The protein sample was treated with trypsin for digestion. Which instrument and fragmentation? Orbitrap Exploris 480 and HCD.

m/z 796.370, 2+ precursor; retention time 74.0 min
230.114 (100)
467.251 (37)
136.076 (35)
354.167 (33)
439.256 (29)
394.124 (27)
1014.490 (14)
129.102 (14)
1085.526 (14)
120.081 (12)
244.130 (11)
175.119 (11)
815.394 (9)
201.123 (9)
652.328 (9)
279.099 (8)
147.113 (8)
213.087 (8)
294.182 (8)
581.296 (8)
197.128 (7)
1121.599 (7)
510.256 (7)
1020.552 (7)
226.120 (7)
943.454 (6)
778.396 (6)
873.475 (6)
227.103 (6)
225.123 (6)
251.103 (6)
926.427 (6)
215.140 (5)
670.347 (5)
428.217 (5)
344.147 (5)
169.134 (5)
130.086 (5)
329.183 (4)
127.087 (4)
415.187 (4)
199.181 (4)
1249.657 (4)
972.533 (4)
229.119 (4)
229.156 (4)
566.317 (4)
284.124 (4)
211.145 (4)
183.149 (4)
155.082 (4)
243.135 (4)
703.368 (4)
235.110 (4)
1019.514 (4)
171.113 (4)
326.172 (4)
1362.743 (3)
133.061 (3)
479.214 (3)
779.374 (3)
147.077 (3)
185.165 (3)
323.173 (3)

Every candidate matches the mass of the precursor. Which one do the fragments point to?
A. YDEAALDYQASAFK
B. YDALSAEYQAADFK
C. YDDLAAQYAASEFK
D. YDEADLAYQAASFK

C
Matched b and y ions by option: 3 for A, 3 for B, 11 for C and 3 for D.

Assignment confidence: firm
Assigned peaks: 120.081 -> imm F, 129.102 -> y1-H2O, 130.086 -> y1-NH3, 136.076 -> imm Y, 147.113 -> y1, 230.114 -> internal AAS, 251.103 -> a2, 279.099 -> b2, 294.182 -> y2, 344.147 -> internal DDL, 394.124 -> b3, 510.256 -> y4, 581.296 -> y5, 652.328 -> y6, 815.394 -> y7, 926.427 -> y8-NH3, 943.454 -> y8, 1014.490 -> y9, 1085.526 -> y10